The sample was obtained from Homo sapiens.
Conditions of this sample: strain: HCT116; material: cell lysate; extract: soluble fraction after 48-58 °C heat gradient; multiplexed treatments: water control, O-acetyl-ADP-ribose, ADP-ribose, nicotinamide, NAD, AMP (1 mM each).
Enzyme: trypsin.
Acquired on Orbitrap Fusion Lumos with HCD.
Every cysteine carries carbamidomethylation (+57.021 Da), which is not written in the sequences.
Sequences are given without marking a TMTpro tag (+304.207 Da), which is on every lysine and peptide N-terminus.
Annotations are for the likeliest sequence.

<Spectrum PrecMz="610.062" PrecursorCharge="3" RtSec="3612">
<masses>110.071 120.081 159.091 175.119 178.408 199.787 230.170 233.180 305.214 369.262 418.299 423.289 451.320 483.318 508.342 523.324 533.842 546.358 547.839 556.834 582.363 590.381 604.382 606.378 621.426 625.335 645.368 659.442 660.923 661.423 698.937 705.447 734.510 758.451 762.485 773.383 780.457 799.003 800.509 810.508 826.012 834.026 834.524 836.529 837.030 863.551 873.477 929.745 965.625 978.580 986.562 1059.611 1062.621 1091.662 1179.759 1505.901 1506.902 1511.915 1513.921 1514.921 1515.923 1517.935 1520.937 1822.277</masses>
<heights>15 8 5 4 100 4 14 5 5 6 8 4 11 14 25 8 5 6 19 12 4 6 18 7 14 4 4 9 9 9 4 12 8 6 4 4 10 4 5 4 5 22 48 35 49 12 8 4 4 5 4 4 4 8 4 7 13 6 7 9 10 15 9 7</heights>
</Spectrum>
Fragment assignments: {"y1+": 451.32, "y2+": 508.34, "y3+": 621.43, "y4+": 734.51, "y5+": 863.55, "y6+": 978.58, "y7+": 1091.66, "b1++": 369.26, "b3+": 965.63, "b3++": 483.32, "b4++": 547.84, "b5++": 604.38, "b6++": 660.92, "cleaved tag": 305.21, "b6++ 13C": 661.42}
Rank 1: KLDELLGK
Match probability: 0.99
Modifications: only the fixed ones; Calculated monoisotopic mass: 1827.1651 Da; Bonds covered: 7 of 7; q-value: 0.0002; From protein: Small integral membrane protein 12 (SMIM12, Q96EX1); Protein's organism: Homo sapiens